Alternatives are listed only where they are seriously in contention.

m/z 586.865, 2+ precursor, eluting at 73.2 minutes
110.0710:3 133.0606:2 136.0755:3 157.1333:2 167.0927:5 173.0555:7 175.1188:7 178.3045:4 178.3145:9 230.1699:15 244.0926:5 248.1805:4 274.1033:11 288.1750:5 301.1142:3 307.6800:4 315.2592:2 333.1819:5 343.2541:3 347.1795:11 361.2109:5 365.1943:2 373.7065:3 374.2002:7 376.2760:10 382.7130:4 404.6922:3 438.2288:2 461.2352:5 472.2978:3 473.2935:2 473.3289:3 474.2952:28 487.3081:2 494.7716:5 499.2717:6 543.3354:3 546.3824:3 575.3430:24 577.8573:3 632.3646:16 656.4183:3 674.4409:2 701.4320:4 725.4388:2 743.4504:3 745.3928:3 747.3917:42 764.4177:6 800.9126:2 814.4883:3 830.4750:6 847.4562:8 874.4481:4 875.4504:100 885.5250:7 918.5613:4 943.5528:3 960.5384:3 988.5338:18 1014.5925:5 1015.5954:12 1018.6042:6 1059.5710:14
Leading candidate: [TMT6plex]-LEAISAAIR, probability 90%
Bonds covered: 8 of 8
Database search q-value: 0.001
Observed mass: 1171.715 Da
Assignments:
| m/z | ion |
|---|---|
| 230.1699 | tag ion |
| 885.5250 | b7 |
| 175.1188 | y1 |
| 830.4750 | y8 |
| 701.4320 | y7 |
| 656.4183 | b4 |
| 472.2978 | b2 |
| 343.2541 | b1 |
| 743.4504 | b5 |
| 543.3354 | b3 |
| 577.8573 | prec-H2O(2+) |
| 814.4883 | b6 |
| 725.4388 | b5-H2O |
| 315.2592 | a1 |

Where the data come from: The origin of the sample is Arabidopsis thaliana. Conditions of this sample: strain: Col-4; material: seedlings; genotype: wild type; medium: half-strength Murashige and Skoog, 1% sucrose, agar; fraction: 5. Proteolytic enzyme: trypsin. Instrument and fragmentation method: Orbitrap Fusion Lumos, HCD.